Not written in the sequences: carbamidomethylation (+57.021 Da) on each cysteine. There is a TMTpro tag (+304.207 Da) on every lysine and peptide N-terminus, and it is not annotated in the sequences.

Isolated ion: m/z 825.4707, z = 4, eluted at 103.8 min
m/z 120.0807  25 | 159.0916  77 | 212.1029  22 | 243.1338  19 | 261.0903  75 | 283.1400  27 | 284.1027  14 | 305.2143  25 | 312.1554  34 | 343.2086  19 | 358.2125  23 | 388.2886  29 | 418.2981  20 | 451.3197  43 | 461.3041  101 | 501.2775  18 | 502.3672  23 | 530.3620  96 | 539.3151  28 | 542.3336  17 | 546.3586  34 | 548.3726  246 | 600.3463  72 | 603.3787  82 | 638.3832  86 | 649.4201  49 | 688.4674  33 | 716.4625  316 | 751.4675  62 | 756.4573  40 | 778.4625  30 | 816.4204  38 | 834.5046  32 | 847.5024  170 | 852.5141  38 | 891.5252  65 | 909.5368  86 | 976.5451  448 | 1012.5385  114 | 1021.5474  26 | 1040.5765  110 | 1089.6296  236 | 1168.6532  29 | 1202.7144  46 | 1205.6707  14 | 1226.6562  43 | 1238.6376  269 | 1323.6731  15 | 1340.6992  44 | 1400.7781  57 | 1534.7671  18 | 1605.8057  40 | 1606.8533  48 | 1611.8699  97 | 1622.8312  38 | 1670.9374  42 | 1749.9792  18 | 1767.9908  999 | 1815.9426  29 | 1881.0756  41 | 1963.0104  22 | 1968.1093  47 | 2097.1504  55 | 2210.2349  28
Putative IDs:
1. LQGIMELLESIPKPEPVTDVSAPAR | secure
PTMs: only the fixed ones | Chemical formula: C135[13C]14H250N32[15N]4O44S | Monoisotopic mass: 3297.8503 Da | Intensity explained: 67% | Bonds covered: 18 of 24 | Order not shown by the fragments: P14-E15, P16-V17, T18-D19, S21-A22, P23-R25
Annotated peaks:
mz,ion
243.1338,internal EL
261.0903,internal ME
305.2143,cleaved tag
343.2086,y3+
418.2981,b1+
501.2775,y5+
502.3672,internal PK-CO
530.3620,internal PK
546.3586,b2+
600.3463,y6+
603.3787,b3+
688.4674,a4+
716.4625,b4+
756.4573,internal PKPE
816.4204,y8+
847.5024,b5+
976.5451,b6+
1012.5385,y10+
1089.6296,b7+
1202.7144,b8+
1238.6376,y12+
1400.7781,b10-H2O+
1670.9374,y13+
1749.9792,y14-H2O+
1767.9908,y14+
1881.0756,y15+
1968.1093,y16+
2097.1504,y17+
2210.2349,y18+

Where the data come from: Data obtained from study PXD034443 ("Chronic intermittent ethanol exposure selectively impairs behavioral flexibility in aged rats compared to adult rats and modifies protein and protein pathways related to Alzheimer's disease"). Organism of origin: Rattus norvegicus. Sample details: material: hippocampus; time: young adult (8 weeks old at start); tmt mix: ethanol gavage and water gavage rats; fraction: 18. Proteins were digested with trypsin. Data acquired on Q Exactive HF.